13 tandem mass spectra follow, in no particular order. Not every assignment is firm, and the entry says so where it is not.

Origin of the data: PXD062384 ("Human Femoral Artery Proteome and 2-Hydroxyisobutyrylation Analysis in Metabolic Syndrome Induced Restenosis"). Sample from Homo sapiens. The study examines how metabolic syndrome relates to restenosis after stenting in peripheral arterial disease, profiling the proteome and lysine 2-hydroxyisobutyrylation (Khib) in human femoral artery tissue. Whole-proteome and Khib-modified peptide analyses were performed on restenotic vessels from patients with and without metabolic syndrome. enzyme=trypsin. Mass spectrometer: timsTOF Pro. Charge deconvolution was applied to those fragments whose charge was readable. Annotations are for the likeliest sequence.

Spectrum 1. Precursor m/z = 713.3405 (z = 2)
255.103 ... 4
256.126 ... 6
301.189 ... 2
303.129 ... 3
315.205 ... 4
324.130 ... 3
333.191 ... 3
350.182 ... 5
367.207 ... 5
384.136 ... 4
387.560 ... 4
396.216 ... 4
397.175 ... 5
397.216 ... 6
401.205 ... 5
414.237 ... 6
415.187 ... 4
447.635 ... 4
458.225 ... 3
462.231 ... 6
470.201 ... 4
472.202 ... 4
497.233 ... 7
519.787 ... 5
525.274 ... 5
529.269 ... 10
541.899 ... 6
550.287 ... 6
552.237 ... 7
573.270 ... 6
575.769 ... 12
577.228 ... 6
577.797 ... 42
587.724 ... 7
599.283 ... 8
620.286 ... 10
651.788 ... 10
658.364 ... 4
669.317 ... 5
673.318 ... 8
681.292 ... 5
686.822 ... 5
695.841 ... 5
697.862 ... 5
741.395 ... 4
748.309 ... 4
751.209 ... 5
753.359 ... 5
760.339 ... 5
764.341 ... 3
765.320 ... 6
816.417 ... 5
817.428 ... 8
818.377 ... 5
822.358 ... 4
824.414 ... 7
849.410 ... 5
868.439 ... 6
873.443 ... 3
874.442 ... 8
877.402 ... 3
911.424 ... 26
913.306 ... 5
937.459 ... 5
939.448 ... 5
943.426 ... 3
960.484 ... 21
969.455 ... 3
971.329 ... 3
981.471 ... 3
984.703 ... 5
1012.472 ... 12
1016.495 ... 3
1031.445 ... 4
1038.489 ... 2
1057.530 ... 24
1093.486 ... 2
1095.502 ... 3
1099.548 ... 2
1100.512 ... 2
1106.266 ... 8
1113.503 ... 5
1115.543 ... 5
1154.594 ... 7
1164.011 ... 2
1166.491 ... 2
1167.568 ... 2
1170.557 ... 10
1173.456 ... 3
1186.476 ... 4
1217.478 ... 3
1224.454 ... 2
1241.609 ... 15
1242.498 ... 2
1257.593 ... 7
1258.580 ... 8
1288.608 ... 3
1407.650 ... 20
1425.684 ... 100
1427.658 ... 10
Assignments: b3 at 256.13, y2 at 333.19, y3 at 462.23, b6-H2O at 497.23, y4-NH3 at 573.27, y11-H2O 2+ at 620.29, b8 at 673.32, y5 at 753.36, b9-H2O at 818.38, y7 at 911.42, y8 at 1012.47, b11 at 1093.49, y9-H2O at 1095.50, y9 at 1113.50, y10 at 1170.56, y11 at 1257.59
First choice: [+26.0157]-AASGTTGTYQEWK 0.85

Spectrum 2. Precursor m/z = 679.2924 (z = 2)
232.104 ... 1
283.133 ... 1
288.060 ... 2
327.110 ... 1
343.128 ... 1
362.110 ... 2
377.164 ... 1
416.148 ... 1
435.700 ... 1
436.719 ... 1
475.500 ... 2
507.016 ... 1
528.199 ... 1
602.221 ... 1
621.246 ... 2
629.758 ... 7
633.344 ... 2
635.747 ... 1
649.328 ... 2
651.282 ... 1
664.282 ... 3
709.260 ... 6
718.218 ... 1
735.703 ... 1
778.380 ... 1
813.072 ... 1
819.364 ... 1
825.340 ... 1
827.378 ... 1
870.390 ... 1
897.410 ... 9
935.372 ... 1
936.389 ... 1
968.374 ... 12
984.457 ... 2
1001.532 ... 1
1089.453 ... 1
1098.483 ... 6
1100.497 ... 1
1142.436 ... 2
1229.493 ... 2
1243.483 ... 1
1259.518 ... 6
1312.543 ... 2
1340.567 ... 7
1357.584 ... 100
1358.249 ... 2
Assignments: y11-NH3 2+ at 621.25, y11 2+ at 629.76, y6 at 649.33, b6 at 709.26, y8 at 897.41, y9 at 984.46, y10 at 1098.48, prec at 1357.58
First choice: VC[+57.0215]NSPEPQYGGK plus a sodium ion in place of a proton (+21.982 Da), site not determined 0.40

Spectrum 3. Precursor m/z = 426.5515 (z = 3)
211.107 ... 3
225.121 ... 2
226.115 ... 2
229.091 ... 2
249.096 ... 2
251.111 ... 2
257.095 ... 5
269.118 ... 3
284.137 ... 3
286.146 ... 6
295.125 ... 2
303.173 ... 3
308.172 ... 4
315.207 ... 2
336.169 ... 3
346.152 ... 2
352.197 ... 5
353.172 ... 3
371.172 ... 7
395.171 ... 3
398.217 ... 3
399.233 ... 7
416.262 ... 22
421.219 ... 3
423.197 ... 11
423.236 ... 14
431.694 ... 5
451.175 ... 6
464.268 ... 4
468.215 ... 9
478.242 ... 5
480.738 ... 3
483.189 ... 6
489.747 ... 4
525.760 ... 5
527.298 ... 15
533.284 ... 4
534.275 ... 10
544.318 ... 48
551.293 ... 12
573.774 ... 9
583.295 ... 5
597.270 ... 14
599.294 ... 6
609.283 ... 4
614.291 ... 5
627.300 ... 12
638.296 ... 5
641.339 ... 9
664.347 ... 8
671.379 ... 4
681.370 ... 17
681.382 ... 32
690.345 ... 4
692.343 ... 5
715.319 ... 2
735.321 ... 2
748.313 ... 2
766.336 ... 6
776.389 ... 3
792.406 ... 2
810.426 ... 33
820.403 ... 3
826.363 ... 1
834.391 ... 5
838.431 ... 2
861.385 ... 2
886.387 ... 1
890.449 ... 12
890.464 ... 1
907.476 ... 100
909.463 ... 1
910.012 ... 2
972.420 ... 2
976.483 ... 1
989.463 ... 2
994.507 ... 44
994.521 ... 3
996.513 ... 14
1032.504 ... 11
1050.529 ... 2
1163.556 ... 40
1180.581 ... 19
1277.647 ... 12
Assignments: b2 at 284.14, y2-NH3 at 286.15, y2 at 303.17, b3 at 371.17, int. EHQ at 395.17, y3-NH3 at 399.23, y3 at 416.26, b7 2+ at 431.69, y4-NH3 at 527.30, y4 at 544.32, b5 at 597.27, y5-NH3 at 664.35, y5 at 681.38, y6-H2O at 792.41, y6 at 810.43, y7-NH3 at 890.45, y7 at 907.48, y8-H2O at 976.48, y8 at 994.51, y9-NH3 at 1163.56, y9 at 1180.58, prec at 1277.65
First choice: PWSPEHQLQR 0.99

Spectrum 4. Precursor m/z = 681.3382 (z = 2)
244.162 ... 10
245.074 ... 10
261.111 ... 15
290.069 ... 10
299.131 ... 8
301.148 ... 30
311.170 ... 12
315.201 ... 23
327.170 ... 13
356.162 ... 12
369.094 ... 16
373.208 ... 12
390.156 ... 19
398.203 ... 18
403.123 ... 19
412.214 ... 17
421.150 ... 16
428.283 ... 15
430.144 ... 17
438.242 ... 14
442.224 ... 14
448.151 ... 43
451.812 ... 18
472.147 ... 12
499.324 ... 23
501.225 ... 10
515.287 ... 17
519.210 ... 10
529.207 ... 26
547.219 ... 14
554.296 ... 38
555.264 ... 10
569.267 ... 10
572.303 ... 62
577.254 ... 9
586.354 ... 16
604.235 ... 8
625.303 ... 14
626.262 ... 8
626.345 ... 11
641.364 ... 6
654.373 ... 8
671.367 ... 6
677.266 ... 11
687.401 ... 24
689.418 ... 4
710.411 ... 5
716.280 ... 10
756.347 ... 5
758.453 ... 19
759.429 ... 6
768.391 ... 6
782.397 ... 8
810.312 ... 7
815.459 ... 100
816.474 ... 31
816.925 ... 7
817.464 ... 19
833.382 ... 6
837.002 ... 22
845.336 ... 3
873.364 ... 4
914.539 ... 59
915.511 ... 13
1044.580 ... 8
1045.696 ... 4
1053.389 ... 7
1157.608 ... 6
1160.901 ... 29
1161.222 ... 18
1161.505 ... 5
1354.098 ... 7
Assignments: y2 at 244.16, y3 at 315.20, int. TSAL at 373.21, y4 at 428.28, b5-H2O at 430.14, b5 at 448.15, y5 at 499.32, b6-H2O at 529.21, b6 at 547.22, y6 at 586.35, b7 at 604.24, y7 at 687.40, y8 at 758.45, y9 at 815.46, b10-H2O at 845.34, y10 at 914.54, y13 at 1157.61
First choice: CTGGEVGATSALAPK 0.99

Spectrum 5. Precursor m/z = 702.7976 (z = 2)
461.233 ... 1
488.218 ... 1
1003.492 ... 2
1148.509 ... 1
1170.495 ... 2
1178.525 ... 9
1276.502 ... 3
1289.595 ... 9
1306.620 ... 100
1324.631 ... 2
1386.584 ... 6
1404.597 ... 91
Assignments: y5 at 461.23, b8-H3PO4 2+ at 488.22, y9 at 1003.49, y10 at 1170.50, prec at 1404.60
First choice: SFS[+79.9663]RDRDEAGGK 0.65 / S[+79.9663]FSRDRDEAGGK 0.25
The peaks do not settle the modification site.

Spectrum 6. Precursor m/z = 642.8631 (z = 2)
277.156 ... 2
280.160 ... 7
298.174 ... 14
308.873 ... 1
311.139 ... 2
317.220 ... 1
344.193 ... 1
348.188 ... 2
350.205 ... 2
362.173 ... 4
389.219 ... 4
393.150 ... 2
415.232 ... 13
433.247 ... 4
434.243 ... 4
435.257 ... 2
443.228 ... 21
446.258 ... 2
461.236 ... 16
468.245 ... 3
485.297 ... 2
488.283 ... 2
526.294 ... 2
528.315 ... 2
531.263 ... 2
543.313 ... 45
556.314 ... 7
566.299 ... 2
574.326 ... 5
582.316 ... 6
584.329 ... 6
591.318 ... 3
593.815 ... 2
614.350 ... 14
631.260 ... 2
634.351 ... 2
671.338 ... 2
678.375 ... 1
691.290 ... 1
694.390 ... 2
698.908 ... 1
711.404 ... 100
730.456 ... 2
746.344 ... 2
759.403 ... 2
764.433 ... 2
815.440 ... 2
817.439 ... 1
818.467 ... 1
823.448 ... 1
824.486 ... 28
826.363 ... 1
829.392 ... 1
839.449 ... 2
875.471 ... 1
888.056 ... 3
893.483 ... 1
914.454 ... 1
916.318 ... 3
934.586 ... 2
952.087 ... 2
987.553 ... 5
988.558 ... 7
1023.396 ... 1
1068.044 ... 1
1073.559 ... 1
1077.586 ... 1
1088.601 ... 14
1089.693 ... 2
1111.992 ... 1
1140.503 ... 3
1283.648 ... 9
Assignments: int. YL at 277.16, b3-H2O at 280.16, b3 at 298.17, y3 at 317.22, a4 at 433.25, b4-H2O at 443.23, y4 at 446.26, b4 at 461.24, y5-NH3 at 526.29, y5 at 543.31, b5-H2O at 556.31, b5 at 574.33, y6 at 614.35, prec-NH3 2+ at 634.35, y7-NH3 at 694.39, y7 at 711.40, y8 at 824.49, b8 at 839.45, y9 at 987.55, y10 at 1088.60
First choice: [+26.0157]-VATYLPAPEGLK 0.85

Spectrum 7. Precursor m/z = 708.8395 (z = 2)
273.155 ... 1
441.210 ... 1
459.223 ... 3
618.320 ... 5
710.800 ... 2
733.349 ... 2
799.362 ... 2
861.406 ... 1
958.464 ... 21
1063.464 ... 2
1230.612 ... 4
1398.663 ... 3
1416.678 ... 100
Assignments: int. SGK at 273.16, b5-H2O at 441.21, b5 at 459.22, y6 at 618.32, y7 at 733.35, b9 at 799.36, y9 at 861.41, y10 at 958.46, y13 at 1230.61, prec at 1416.68
First choice: GESGKPGAN[+0.9840]GLSGER 0.90

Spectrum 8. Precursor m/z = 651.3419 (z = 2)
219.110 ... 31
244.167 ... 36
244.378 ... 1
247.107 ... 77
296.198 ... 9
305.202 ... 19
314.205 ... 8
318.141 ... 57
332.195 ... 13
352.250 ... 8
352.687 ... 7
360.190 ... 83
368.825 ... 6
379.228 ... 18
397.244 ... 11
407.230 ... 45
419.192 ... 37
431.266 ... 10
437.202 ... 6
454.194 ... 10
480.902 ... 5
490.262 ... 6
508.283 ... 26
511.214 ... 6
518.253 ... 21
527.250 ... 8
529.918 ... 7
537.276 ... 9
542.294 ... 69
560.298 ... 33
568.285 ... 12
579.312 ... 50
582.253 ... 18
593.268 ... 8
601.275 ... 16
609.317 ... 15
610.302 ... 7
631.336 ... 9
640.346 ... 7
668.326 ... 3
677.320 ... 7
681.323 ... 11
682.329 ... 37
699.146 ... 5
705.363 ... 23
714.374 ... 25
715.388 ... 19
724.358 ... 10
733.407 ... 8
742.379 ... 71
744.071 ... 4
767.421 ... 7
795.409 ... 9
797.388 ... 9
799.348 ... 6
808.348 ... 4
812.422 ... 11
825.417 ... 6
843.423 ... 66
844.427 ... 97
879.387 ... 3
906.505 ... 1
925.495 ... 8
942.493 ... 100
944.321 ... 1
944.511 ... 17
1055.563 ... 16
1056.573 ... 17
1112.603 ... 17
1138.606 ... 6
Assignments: a2 at 219.11, y2 at 244.17, b2 at 247.11, int. LVT-H2O at 296.20, int. LVT at 314.21, a3 at 332.20, b3 at 360.19, y3 at 407.23, int. TYAT at 437.20, y4-H2O at 490.26, y4 at 508.28, b5-H2O at 542.29, b5 at 560.30, y5 at 579.31, b6-H2O at 705.36, y6-H2O at 724.36, y6 at 742.38, y7-H2O at 825.42, y7 at 843.42, y8 at 942.49, y9 at 1055.56, y9 iso1 at 1056.57, y10 at 1112.60
First choice: [+26.0157]-YGLVTYATYPK 0.90

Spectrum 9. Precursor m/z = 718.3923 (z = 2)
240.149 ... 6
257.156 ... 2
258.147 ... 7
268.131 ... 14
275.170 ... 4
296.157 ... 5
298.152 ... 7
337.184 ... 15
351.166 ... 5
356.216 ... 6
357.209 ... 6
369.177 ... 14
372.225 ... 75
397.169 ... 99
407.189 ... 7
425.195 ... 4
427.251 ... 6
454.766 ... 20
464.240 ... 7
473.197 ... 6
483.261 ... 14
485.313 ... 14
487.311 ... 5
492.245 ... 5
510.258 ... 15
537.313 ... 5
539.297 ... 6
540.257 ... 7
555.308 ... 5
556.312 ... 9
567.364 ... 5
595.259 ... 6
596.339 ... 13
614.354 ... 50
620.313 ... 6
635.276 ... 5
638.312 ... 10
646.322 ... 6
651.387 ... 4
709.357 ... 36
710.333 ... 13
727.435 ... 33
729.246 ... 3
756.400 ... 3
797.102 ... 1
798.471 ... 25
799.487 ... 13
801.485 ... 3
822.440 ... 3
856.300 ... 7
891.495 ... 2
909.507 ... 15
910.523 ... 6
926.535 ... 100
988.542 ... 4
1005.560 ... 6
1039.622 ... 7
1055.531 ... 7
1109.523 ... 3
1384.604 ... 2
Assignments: y2-NH3 at 258.15, b3 at 268.13, y2 at 275.17, a4 at 369.18, y3 at 372.23, b4 at 397.17, y8-H2O 2+ at 454.77, y4 at 485.31, b5-H2O at 492.25, b5 at 510.26, y5-H2O at 596.34, y5 at 614.35, b6-H2O at 620.31, b6 at 638.31, b7 at 709.36, y6 at 727.44, y7 at 798.47, b8 at 822.44, y8-NH3 at 909.51, y8 at 926.54, y9 at 1039.62
First choice: LN[-17.0265]GEIQALELPQK 0.70

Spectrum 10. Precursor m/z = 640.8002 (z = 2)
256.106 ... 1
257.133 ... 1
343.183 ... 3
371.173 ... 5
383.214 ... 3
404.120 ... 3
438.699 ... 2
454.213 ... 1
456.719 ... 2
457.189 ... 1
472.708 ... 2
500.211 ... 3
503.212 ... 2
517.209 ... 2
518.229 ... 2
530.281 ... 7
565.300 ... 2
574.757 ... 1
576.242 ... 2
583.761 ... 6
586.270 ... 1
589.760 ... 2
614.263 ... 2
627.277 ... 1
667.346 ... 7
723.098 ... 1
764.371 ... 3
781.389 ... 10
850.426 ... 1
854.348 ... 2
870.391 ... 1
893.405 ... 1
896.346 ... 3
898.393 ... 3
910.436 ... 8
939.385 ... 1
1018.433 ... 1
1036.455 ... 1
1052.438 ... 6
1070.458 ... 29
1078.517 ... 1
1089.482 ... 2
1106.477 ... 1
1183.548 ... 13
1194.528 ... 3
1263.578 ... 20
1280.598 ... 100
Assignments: a3 at 343.18, b3 at 371.17, y3 at 383.21, b4 at 500.21, int. LC[+57.0215]EN at 517.21, b8 2+ at 518.23, y4 at 530.28, y9-NH3 2+ at 583.76, a5 at 586.27, b5 at 614.26, y5 at 667.35, y6-NH3 at 764.37, y6 at 781.39, a7 at 870.39, y7-NH3 at 893.41, b7 at 898.39, y7 at 910.44, b8-NH3 at 1018.43, y8-H2O at 1052.44, y8 at 1070.46, b9 at 1106.48, y9 at 1183.55, prec at 1280.60
First choice: PLC[+57.0215]ENHFHAR 0.99

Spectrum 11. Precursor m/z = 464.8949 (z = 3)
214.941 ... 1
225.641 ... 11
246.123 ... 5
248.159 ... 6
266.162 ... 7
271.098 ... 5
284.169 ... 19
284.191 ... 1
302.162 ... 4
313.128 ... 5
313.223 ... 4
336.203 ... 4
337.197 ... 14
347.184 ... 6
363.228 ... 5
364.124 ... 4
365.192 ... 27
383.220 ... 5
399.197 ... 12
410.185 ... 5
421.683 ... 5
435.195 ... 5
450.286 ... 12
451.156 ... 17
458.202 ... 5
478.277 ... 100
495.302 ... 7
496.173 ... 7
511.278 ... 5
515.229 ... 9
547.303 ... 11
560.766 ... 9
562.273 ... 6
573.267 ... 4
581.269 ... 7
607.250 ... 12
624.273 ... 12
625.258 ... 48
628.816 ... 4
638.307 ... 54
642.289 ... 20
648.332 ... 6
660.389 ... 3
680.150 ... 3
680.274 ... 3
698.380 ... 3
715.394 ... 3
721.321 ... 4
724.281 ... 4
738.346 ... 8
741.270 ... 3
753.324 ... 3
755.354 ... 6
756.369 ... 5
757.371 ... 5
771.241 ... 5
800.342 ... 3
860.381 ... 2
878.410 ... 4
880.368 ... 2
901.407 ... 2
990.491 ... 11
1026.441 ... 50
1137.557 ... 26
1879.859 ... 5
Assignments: y2-H2O at 266.16, y2 at 284.17, y5-NH3 2+ at 313.13, a3 at 337.20, b3-H2O at 347.18, b3 at 365.19, y3 at 399.20, y7 2+ at 458.20, b4 at 478.28, y9-H2O 2+ at 562.27, y5-H2O at 624.27, y5-NH3 at 625.26, b5 at 638.31, y5 at 642.29, y6-NH3 at 738.35, y6 at 755.35
First choice: HNIIC[+57.0215]LQN[+0.9840]DHK 0.95

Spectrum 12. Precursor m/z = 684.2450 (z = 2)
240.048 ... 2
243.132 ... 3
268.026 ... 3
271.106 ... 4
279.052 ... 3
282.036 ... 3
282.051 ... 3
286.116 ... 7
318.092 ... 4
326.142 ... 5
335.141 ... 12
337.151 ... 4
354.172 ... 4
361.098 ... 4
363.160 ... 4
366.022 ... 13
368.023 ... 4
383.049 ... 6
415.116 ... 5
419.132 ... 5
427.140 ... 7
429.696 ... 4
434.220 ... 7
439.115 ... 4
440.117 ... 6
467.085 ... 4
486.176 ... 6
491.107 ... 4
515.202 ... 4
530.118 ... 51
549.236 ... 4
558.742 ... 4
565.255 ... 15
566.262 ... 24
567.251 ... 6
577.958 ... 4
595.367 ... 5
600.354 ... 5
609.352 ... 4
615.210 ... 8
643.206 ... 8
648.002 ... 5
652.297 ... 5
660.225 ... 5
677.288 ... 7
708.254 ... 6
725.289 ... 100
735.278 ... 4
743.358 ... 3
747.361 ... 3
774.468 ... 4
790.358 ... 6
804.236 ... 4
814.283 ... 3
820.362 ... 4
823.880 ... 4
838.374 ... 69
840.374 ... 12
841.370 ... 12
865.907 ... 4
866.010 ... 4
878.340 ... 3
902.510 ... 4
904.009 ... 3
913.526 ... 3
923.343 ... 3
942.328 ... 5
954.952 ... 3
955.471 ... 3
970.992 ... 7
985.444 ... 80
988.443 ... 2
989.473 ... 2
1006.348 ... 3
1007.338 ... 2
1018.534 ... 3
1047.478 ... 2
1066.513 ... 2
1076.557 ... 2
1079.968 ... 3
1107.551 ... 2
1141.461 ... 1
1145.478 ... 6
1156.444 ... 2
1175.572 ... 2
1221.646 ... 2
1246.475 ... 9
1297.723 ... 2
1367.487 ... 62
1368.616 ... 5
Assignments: b2 at 383.05, y3 at 434.22, b3 at 530.12, y4 at 565.26, a4 at 615.21, b4 at 643.21, y5-NH3 at 708.25, y5 at 725.29, y6 at 838.37, y7 at 985.44, y8 at 1145.48, prec at 1367.49
First choice: C[+119.0041]C[+57.0215]FLC[+57.0215]MVC[+57.0215]R 0.90

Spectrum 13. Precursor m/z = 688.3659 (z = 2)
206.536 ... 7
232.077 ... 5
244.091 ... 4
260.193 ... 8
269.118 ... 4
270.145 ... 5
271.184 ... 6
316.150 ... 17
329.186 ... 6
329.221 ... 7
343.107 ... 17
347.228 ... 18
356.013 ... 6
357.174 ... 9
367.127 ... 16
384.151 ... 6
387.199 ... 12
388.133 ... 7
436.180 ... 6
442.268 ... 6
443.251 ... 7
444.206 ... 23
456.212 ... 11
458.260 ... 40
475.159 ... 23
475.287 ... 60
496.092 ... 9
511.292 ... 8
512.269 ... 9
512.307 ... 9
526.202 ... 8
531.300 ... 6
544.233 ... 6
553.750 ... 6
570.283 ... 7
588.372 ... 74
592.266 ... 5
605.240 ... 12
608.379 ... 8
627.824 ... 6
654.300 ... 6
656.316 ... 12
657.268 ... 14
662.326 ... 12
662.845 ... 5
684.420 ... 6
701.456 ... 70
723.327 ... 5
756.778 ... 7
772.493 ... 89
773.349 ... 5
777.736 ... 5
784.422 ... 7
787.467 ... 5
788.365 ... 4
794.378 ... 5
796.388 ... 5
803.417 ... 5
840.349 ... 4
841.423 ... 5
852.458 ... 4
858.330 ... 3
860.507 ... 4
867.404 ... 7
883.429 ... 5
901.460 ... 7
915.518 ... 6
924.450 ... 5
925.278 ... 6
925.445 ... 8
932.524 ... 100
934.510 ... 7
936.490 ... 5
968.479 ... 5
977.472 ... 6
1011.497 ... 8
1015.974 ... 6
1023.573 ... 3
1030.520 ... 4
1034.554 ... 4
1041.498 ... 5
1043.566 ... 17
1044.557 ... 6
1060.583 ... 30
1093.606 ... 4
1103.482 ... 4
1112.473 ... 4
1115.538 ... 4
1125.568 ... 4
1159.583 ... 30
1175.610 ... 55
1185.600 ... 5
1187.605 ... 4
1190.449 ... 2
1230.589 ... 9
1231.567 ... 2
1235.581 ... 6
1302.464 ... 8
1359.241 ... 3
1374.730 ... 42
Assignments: int. C[+57.0215]A at 232.08, int. DQ at 244.09, y2 at 260.19, b3 at 316.15, y3-H2O at 329.22, y3 at 347.23, int. IDQ at 357.17, int. LIQS at 442.27, b4 at 444.21, y4-NH3 at 458.26, int. DQC[+57.0215]A at 475.16, y4 at 475.29, y5 at 588.37, b6-H2O at 657.27, y6 at 701.46, y7 at 772.49, b7 at 788.37, b8-H2O at 883.43, y8 at 932.52, b9-H2O at 1011.50, y9-NH3 at 1043.57, y9 at 1060.58, y10 at 1175.61
First choice: SIDQC[+57.0215]ALIQSIK 0.99